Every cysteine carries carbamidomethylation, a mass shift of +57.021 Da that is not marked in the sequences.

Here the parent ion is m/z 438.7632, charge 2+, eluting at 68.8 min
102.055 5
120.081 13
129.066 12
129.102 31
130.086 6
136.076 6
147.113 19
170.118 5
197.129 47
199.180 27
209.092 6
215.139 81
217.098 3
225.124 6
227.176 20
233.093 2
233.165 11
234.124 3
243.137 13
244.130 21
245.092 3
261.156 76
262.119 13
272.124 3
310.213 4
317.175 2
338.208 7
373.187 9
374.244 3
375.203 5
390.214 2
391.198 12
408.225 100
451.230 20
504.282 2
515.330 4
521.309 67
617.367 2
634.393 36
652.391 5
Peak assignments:
102.055 → a1
120.081 → Imm-F
129.102 → y1-18
130.086 → y1-17
147.113 → y1
199.180 → internal-II-28
215.139 → a2
225.124 → b2-18
227.176 → internal-II
234.124 → internal-FN-28
243.137 → b2
244.130 → y2-17
261.156 → y2
262.119 → internal-FN
338.208 → b3-18
374.244 → y6^2
375.203 → internal-IFN
390.214 → y3-18
391.198 → y3-17
408.225 → y3
504.282 → y4-17
521.309 → y4
617.367 → y5-17
634.393 → y5
Top hit: EIIIFNK
Reliability: 99%
PTMs: none; Calculated mass: 875.5117 Da; Precursor error: +0.2 ppm; Share of listed intensity explained: 80%; Bonds covered: 6 of 6; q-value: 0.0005; Order not fixed by the main ion series: none

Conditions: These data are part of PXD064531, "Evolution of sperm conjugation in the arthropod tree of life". The sample: organism: Cuerna striata; material: spermatostyles (pooled from several males); extract: SDS-PAGE gel slice, in-gel tryptic digest; fraction: gel slice 3. Digest: trypsin. Source instrument: Orbitrap Fusion Lumos.